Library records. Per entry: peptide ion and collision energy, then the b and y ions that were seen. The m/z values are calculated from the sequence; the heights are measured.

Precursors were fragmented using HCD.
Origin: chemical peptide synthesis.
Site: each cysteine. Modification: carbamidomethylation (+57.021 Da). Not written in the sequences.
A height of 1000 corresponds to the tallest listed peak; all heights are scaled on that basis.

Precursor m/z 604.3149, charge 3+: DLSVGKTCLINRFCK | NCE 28
* {"mz": 147.113, "i": 63} <y1>
* {"mz": 229.118, "i": 233} <b2>
* {"mz": 307.143, "i": 29} <y2>
* {"mz": 316.150, "i": 130} <b3>
* {"mz": 419.224, "i": 21} <y6++>
* {"mz": 454.212, "i": 16} <y3>
* {"mz": 472.240, "i": 8} <b5>
* {"mz": 555.781, "i": 17} <y8++>
* {"mz": 606.305, "i": 84} <y9++>
* {"mz": 610.313, "i": 17} <y4>
* {"mz": 670.352, "i": 64} <y10++>
* {"mz": 679.366, "i": 10} <b12++>
* {"mz": 698.863, "i": 560} <y11++>
* {"mz": 724.356, "i": 69} <y5>
* {"mz": 748.397, "i": 299} <y12++>
* {"mz": 791.913, "i": 1000} <y13++>
* {"mz": 832.916, "i": 20} <b14++>
* {"mz": 837.440, "i": 47} <y6>
* {"mz": 848.455, "i": 10} <y14++>
* {"mz": 861.413, "i": 9} <b8>
* {"mz": 950.524, "i": 15} <y7>
* {"mz": 974.498, "i": 12} <b9>
* {"mz": 1110.555, "i": 14} <y8>
* {"mz": 1211.602, "i": 22} <y9>

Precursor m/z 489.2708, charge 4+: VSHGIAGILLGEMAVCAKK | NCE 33
* {"mz": 147.113, "i": 489} <y1>
* {"mz": 187.108, "i": 35} <b2>
* {"mz": 275.208, "i": 127} <y2>
* {"mz": 324.167, "i": 39} <b3>
* {"mz": 346.245, "i": 57} <y3>
* {"mz": 381.188, "i": 173} <b4>
* {"mz": 404.214, "i": 189} <y7++>
* {"mz": 468.736, "i": 50} <y8++>
* {"mz": 494.272, "i": 235} <b5>
* {"mz": 497.246, "i": 793} <y9++>
* {"mz": 506.276, "i": 397} <y4>
* {"mz": 553.788, "i": 477} <y10++>
* {"mz": 565.309, "i": 125} <b6>
* {"mz": 603.323, "i": 58} <b18+++>
* {"mz": 605.344, "i": 411} <y5>
* {"mz": 610.331, "i": 151} <y11++>
* {"mz": 622.331, "i": 1000} <b7>
* {"mz": 676.381, "i": 661} <y6>
* {"mz": 735.415, "i": 722} <b8>
* {"mz": 807.422, "i": 510} <y7>
* {"mz": 848.499, "i": 262} <b9>
* {"mz": 936.464, "i": 127} <y8>
* {"mz": 993.486, "i": 462} <y9>

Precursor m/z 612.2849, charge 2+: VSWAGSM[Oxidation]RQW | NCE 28
* {"mz": 187.108, "i": 142} <b2>
* {"mz": 205.097, "i": 63} <y1>
* {"mz": 333.156, "i": 15} <y2>
* {"mz": 373.187, "i": 126} <b3>
* {"mz": 444.224, "i": 62} <b4>
* {"mz": 489.257, "i": 57} <y3>
* {"mz": 501.246, "i": 13} <b5>
* {"mz": 510.240, "i": 41} <b9++>
* {"mz": 519.235, "i": 247} <y8++>
* {"mz": 562.751, "i": 46} <y9++>
* {"mz": 588.278, "i": 10} <b6>
* {"mz": 636.292, "i": 66} <y4>
* {"mz": 723.324, "i": 151} <y5>
* {"mz": 780.346, "i": 1000} <y6>
* {"mz": 851.383, "i": 711} <y7>
* {"mz": 891.414, "i": 44} <b8>
* {"mz": 1019.473, "i": 41} <b9>
* {"mz": 1037.462, "i": 144} <y8>
* {"mz": 1124.494, "i": 100} <y9>

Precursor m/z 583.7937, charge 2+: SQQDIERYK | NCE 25
* {"mz": 147.113, "i": 200} <y1>
* {"mz": 216.098, "i": 875} <b2>
* {"mz": 310.176, "i": 138} <y2>
* {"mz": 344.156, "i": 143} <b3>
* {"mz": 429.209, "i": 74} <b7++>
* {"mz": 459.183, "i": 275} <b4>
* {"mz": 466.277, "i": 260} <y3>
* {"mz": 476.248, "i": 554} <y7++>
* {"mz": 510.741, "i": 40} <b8++>
* {"mz": 540.278, "i": 148} <y8++>
* {"mz": 572.267, "i": 77} <b5>
* {"mz": 595.320, "i": 297} <y4>
* {"mz": 701.310, "i": 56} <b6>
* {"mz": 708.404, "i": 383} <y5>
* {"mz": 823.431, "i": 577} <y6>
* {"mz": 857.411, "i": 135} <b7>
* {"mz": 951.489, "i": 1000} <y7>
* {"mz": 1020.474, "i": 151} <b8>

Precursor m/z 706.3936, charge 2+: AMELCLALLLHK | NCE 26
* {"mz": 147.113, "i": 116} <y1>
* {"mz": 203.085, "i": 481} <b2>
* {"mz": 284.172, "i": 278} <y2>
* {"mz": 332.127, "i": 651} <b3>
* {"mz": 445.212, "i": 201} <b4>
* {"mz": 510.340, "i": 151} <y4>
* {"mz": 540.834, "i": 222} <y9++>
* {"mz": 605.355, "i": 294} <y10++>
* {"mz": 623.424, "i": 242} <y5>
* {"mz": 694.461, "i": 625} <y6>
* {"mz": 718.326, "i": 171} <b6>
* {"mz": 807.545, "i": 565} <y7>
* {"mz": 967.576, "i": 1000} <y8>
* {"mz": 1080.660, "i": 383} <y9>
* {"mz": 1209.702, "i": 339} <y10>

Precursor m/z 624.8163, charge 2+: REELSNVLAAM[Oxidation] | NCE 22
* {"mz": 166.053, "i": 854} <y1>
* {"mz": 237.090, "i": 1000} <y2>
* {"mz": 286.151, "i": 6} <b2>
* {"mz": 308.127, "i": 646} <y3>
* {"mz": 365.180, "i": 5} <b6++>
* {"mz": 414.714, "i": 129} <b7++>
* {"mz": 421.212, "i": 278} <y4>
* {"mz": 471.256, "i": 308} <b8++>
* {"mz": 506.775, "i": 545} <b9++>
* {"mz": 520.280, "i": 36} <y5>
* {"mz": 528.278, "i": 55} <b4>
* {"mz": 542.293, "i": 202} <b10++>
* {"mz": 615.310, "i": 28} <b5>
* {"mz": 634.323, "i": 15} <y6>
* {"mz": 721.355, "i": 18} <y7>
* {"mz": 729.353, "i": 64} <b6>
* {"mz": 828.421, "i": 314} <b7>
* {"mz": 834.439, "i": 3} <y8>
* {"mz": 941.505, "i": 536} <b8>
* {"mz": 963.482, "i": 2} <y9>
* {"mz": 1012.542, "i": 595} <b9>
* {"mz": 1083.579, "i": 422} <b10>

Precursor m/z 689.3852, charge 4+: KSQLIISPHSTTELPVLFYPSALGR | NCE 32
* {"mz": 175.119, "i": 29} <y1>
* {"mz": 216.134, "i": 5} <b2>
* {"mz": 232.140, "i": 17} <y2>
* {"mz": 300.677, "i": 291} <y6++>
* {"mz": 344.193, "i": 9} <b3>
* {"mz": 345.224, "i": 23} <y3>
* {"mz": 382.208, "i": 77} <y7++>
* {"mz": 416.262, "i": 43} <y4>
* {"mz": 455.743, "i": 3} <y8++>
* {"mz": 457.277, "i": 28} <b4>
* {"mz": 502.798, "i": 9} <b9++>
* {"mz": 503.294, "i": 130} <y5>
* {"mz": 512.619, "i": 8} <b14+++>
* {"mz": 544.970, "i": 30} <b15+++>
* {"mz": 546.314, "i": 11} <b10++>
* {"mz": 570.361, "i": 37} <b5>
* {"mz": 577.993, "i": 3} <b16+++>
* {"mz": 596.838, "i": 13} <b11++>
* {"mz": 600.346, "i": 1000} <y6>
* {"mz": 610.345, "i": 6} <y11++>
* {"mz": 615.688, "i": 3} <b17+++>
* {"mz": 647.362, "i": 19} <b12++>
* {"mz": 683.445, "i": 42} <b6>
* {"mz": 711.883, "i": 272} <b13++>
* {"mz": 751.416, "i": 3} <b20+++>
* {"mz": 763.410, "i": 210} <y7>
* {"mz": 768.425, "i": 453} <b14++>
* {"mz": 770.477, "i": 21} <b7>
* {"mz": 816.951, "i": 79} <b15++>
* {"mz": 847.135, "i": 14} <y23+++>
* {"mz": 866.486, "i": 256} <b16++>
* {"mz": 910.478, "i": 167} <y8>
* {"mz": 923.028, "i": 103} <b17++>
* {"mz": 996.562, "i": 24} <b18++>
* {"mz": 1004.589, "i": 7} <b9>
* {"mz": 1023.562, "i": 49} <y9>
* {"mz": 1091.621, "i": 4} <b10>
* {"mz": 1122.631, "i": 8} <y10>
* {"mz": 1192.668, "i": 4} <b11>
* {"mz": 1422.759, "i": 7} <b13>
* {"mz": 1535.843, "i": 24} <b14>